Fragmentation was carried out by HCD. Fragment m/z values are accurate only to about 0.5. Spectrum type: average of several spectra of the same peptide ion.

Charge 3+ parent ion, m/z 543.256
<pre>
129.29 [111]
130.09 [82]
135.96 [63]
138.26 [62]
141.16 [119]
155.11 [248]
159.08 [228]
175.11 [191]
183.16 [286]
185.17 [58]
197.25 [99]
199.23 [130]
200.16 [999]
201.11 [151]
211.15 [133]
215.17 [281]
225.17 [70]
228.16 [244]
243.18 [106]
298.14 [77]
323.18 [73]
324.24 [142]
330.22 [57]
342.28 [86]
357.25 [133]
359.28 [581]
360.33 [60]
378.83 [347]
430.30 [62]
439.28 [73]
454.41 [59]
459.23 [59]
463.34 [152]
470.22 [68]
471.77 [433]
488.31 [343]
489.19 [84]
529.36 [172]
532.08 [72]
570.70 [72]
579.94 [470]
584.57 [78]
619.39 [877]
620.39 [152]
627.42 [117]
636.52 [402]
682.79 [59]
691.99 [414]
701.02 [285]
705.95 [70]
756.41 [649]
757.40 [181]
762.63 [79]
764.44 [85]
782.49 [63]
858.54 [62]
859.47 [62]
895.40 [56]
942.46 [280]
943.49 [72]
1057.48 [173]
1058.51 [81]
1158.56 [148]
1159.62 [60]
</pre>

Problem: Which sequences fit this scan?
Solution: NLELTDWHMEPSR - 99%

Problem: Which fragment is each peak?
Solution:
  175.11 y1
  359.28 y3
  488.31 y4
  619.39 y5
  756.41 y6
  378.83 y6(2+)
  942.46 y7
  471.77 y7(2+)
  1057.48 y8
  529.36 y8(2+)
  1158.56 y9
  579.94 y9(2+)
  636.52 y10(2+)
  701.02 y11(2+)
  228.16 b2
  357.25 b3
  342.28 y3-NH3
  691.99 y11-H2O(2+)
  211.15 b2-NH3
  200.16 a2
  159.08 Imm-W
  360.33 y3 13C
  489.19 y4 13C
  620.39 y5 13C
  943.49 y7 13C
  1058.51 y8 13C
  1159.62 y9 13C

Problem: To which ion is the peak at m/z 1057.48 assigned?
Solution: At m/z 1057.48: y8, corresponding to the last 8 residues (DWHMEPSR), charge 1+.

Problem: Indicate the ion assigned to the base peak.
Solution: Assignment for m/z 200.16: a2, i.e. the first 2 residues (NL), charge 1+, minus CO.

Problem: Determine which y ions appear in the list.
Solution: y1, y3, y4, y5, y6, y7, y8, y9, y10 and y11.

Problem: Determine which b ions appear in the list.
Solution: b2 and b3.